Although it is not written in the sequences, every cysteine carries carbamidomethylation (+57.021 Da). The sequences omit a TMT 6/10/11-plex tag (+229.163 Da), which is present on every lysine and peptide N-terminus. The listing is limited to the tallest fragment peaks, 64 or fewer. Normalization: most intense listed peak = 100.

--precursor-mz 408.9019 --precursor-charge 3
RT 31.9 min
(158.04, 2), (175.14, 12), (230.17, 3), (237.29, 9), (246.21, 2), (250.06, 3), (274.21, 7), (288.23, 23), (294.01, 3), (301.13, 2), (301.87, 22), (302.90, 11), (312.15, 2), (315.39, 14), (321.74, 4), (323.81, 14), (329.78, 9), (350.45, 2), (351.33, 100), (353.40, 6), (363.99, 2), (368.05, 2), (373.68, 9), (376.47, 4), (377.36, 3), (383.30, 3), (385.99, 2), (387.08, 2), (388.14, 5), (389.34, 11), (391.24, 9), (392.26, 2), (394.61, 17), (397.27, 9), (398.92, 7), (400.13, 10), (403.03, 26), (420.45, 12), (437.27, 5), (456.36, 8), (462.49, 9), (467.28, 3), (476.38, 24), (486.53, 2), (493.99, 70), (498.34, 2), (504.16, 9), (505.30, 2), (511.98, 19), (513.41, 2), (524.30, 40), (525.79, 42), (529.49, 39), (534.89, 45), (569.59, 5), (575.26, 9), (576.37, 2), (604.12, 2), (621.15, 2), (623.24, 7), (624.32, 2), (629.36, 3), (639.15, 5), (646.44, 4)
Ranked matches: {"SRLDSYVR": "99%"}
PTMs: only the fixed ones
Molecular formula: C50[13C]4H90N15[15N]O16
Intensity explained: 38%
Bonds covered: 5 of 7
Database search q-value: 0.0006
Protein's organism: Homo sapiens
Residues whose order the peaks leave open: S1-R2, L3-D4
Annotation: 175.14: y1, 274.21: y2, 437.27: y3, 524.30: y4, 237.29: b2++, 351.33: b4++, 394.61: b5++, 476.38: b6++, 525.79: b7++, 403.03: p-H2O+++

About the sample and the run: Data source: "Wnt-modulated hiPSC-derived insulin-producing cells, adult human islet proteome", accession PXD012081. The material is from Homo sapiens. Sample details: run type: fraction series; material: hiPSC-derived pancreatic endocrine cells and adult pancreatic islets (mixed in TMT pool); extract: basic pH reversed-phase peptide fraction. The enzyme used for digestion was trypsin. Acquisition details: instrument Orbitrap Fusion, fragmentation CID. MS2 resolution: low (0.5 m/z tolerance).